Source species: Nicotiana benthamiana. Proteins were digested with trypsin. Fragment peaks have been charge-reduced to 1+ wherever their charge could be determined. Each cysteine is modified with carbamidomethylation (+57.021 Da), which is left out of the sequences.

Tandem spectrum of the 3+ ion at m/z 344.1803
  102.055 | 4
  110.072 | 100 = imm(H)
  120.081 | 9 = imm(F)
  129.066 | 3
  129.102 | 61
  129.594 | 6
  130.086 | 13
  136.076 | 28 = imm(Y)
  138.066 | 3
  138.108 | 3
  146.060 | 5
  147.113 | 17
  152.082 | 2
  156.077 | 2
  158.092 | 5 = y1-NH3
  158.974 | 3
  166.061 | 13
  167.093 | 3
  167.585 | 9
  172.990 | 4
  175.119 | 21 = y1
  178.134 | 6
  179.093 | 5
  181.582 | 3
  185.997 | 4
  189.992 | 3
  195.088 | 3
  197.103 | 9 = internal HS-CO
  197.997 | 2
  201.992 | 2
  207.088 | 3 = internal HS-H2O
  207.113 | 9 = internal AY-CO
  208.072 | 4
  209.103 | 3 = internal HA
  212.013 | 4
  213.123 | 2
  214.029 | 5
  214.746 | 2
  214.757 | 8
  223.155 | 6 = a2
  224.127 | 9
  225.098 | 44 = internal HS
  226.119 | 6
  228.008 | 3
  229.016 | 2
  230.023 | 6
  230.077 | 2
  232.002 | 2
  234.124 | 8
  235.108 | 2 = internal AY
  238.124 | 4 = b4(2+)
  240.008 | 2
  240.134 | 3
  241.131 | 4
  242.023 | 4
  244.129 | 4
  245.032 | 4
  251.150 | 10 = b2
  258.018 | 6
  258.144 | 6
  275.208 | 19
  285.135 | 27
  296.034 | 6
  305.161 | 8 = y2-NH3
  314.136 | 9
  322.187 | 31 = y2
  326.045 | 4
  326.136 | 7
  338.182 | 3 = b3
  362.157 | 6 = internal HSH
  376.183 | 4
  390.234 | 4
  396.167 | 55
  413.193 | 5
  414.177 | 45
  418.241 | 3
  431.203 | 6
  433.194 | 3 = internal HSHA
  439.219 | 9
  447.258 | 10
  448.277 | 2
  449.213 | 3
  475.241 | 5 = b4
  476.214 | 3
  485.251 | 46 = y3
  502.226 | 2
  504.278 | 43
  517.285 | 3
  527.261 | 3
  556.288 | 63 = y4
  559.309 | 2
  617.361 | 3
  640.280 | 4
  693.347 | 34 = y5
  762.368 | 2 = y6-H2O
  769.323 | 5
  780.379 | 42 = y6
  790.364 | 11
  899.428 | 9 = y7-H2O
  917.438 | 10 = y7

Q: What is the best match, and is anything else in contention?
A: LHSHAYFR (0.99)